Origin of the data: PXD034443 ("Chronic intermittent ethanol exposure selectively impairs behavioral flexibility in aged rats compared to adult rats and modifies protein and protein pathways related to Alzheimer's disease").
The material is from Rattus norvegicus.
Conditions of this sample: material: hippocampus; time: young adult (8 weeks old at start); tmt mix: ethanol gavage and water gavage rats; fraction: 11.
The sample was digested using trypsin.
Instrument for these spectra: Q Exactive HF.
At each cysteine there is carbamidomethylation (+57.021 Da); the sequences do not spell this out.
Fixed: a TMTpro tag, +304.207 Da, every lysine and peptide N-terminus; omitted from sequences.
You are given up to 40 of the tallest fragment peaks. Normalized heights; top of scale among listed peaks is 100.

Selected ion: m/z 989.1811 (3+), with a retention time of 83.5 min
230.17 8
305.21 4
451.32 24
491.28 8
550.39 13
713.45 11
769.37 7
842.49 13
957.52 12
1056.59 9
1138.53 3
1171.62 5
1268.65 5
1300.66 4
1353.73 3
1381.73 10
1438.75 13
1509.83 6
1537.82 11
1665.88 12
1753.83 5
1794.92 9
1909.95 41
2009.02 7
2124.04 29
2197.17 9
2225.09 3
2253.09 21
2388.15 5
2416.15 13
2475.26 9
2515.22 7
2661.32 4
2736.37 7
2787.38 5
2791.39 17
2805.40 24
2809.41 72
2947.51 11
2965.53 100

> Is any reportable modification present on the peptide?
No reportable modification.

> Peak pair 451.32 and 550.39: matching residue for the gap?
The gap is 99.07, which matches valine (V), residue mass 99.07.

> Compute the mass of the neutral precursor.
The expression (m/z − 1.00728) × 3 evaluates to 2964.521 Da.

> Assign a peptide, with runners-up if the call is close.
1. ADYDRETLLGVQEDVDEYVK: 0.99

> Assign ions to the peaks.
prec at 2965.53 | b14 at 1909.95 | b16 at 2124.04 | y1 at 451.32 | b17 at 2253.09 | b18 at 2416.15 | y4 at 842.49 | b10 at 1438.75 | y2 at 550.39 | y5 at 957.52 | b12 at 1665.88 | b11 at 1537.82 | y3 at 713.45 | b9 at 1381.73 | b13 at 1794.92 | y18 at 2475.26 | y6 at 1056.59 | y16 at 2197.17 | b2 at 491.28 | b15 at 2009.02 | b4 at 769.37 | b19 at 2515.22 | a11 at 1509.83 | b8 at 1268.65 | a18 at 2388.15 | y7 at 1171.62 | y8 at 1300.66 | cleaved tag at 305.21 | b7-17 at 1138.53 | a17 at 2225.09 | a9 at 1353.73

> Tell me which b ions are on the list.
b2, b4, b8, b9, b10, b11, b12, b13, b14, b15, b16, b17, b18 and b19.

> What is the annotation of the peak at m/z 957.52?
m/z 957.52 is assigned as y5, that is, the last 5 residues (DEYVK), charge 1+.

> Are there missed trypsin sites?
No cut occurred after R5, so the count is 1.